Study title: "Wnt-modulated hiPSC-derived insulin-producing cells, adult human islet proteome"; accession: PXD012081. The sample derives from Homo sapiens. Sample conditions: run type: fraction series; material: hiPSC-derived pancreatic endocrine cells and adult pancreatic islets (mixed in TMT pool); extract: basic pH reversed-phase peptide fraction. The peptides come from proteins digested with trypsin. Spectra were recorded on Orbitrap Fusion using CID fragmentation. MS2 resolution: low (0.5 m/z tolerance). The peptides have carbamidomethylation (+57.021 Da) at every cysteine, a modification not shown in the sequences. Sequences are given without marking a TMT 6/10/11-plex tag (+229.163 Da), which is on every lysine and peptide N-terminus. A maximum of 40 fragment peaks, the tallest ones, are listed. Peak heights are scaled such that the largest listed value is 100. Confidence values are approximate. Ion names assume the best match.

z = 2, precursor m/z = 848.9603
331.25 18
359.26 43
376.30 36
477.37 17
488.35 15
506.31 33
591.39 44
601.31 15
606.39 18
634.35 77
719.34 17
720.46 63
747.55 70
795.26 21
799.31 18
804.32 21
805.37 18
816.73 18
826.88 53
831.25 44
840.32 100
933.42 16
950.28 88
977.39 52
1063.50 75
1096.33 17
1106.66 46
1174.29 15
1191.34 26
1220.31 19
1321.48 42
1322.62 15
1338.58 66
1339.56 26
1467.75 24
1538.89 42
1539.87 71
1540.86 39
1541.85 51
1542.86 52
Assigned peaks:
- 331.25: a1
- 359.26: b1
- 376.30: y1
- 477.37: y2
- 488.35: b2-H2O
- 506.31: b2
- 591.39: y3
- 606.39: a3
- 634.35: b3
- 719.34: a4
- 720.46: y4
- 747.55: b4
- 840.32: prec-H2O²⁺
- 933.42: y6-NH3
- 950.28: y6
- 977.39: b6
- 1063.50: y7
- 1106.66: b7
- 1321.48: b9
- 1322.62: b9 M+1
- 1338.58: y9
- 1339.56: y9 M+1
Best candidate: EFQLTEENTK (high); EEIYQLNSDK (very low)
Chemical formula: C69[13C]8H123N15[15N]2O25; Theoretical neutral mass: 1695.9085 Da; Intensity explained: 63%